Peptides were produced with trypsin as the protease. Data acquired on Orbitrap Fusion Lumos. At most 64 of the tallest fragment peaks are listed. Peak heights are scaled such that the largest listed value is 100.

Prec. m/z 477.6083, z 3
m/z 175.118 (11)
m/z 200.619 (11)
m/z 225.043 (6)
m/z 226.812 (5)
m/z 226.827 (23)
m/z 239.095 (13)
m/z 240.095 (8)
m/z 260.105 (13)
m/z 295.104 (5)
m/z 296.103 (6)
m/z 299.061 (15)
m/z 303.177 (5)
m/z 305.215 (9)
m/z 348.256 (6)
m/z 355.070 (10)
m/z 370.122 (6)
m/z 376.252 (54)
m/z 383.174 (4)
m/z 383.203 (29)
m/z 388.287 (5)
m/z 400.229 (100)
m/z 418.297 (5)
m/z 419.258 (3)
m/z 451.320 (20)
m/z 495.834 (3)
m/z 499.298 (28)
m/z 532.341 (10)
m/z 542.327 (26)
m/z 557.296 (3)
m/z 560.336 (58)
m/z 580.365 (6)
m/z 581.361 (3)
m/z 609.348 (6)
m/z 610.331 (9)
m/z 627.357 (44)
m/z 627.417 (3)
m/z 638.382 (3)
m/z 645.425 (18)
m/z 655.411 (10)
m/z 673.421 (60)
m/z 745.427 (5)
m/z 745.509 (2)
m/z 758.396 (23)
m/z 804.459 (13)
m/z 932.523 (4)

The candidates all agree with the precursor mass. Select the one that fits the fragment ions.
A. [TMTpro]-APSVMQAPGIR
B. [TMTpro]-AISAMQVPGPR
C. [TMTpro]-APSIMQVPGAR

Answer C: [TMTpro]-APSIMQVPGAR. Count of matched b and y ions: 3 for A, 2 for B and 12 for C.

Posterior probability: 0.99
Identified fragments: 175.118 y1; 200.619 y4^2+; 260.105 internal MQ; 303.177 y3; 305.215 cleaved tag; 348.256 a1; 376.252 b1; 383.203 y4-17; 400.229 y4; 499.298 y5; 532.341 a3; 542.327 b3-18; 560.336 b3; 610.331 y6-17; 627.357 y6; 645.425 a4; 655.411 b4-18; 673.421 b4; 758.396 y7; 804.459 b5; 932.523 b6